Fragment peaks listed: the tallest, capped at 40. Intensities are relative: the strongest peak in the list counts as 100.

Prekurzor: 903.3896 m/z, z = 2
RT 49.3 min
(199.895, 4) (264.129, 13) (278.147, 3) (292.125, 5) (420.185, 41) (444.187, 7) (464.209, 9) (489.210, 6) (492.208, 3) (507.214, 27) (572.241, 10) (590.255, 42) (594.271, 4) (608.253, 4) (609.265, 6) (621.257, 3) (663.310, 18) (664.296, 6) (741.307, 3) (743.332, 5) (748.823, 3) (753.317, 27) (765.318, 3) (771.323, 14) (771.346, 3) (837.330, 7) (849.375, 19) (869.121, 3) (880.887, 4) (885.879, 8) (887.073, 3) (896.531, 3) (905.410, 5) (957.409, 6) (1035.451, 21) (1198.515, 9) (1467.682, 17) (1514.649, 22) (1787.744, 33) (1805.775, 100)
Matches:
1. (+57.02)-SFQSTYWDAAQEGMK | 75%
Explained peaks:
mz,ion
278.147,y2+
464.209,y4+
663.310,y6+
849.375,y8+
1035.451,y9+
1198.515,y10+
1514.649,y13+
292.125,b2+
420.185,b3+
507.214,b4+
608.253,b5+
771.323,b6+
957.409,b7+
748.823,y13-H2O++
489.210,b4-H2O+
590.255,b5-H2O+
753.317,b6-H2O+
264.129,a2+
743.332,a6+
1805.775,precursor+
444.187,WDAA internal

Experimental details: Proteolysis was carried out with trypsin.